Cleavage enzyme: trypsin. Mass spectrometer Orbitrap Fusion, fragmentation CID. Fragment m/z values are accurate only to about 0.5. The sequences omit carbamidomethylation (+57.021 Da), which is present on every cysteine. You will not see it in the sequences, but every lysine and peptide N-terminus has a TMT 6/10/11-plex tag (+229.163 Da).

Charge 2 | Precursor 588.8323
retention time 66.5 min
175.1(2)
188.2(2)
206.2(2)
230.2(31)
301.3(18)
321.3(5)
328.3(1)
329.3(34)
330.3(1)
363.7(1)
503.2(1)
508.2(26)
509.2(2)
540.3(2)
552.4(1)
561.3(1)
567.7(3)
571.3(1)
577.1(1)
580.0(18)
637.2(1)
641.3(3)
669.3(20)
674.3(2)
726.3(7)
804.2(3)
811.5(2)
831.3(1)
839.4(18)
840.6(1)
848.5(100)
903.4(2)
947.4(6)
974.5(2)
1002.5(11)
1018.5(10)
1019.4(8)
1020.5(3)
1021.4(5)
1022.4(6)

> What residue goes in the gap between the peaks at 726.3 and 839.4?
Gap: 113.1 | Match: leucine or isoleucine (L/I) | Residue mass: 113.1

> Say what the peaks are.
175.1	y1+
508.2	y4+
848.5	y7+
329.3	b1+
669.3	b4+
726.3	b5+
839.4	b6+
1002.5	b7+
301.3	a1+
641.3	a4+
580.0	precursor-H2O++
509.2	y4+ M+1
840.6	b6+ M+1

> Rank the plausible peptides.
VPNEGLYR (confidence 99%)

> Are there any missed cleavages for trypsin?
None.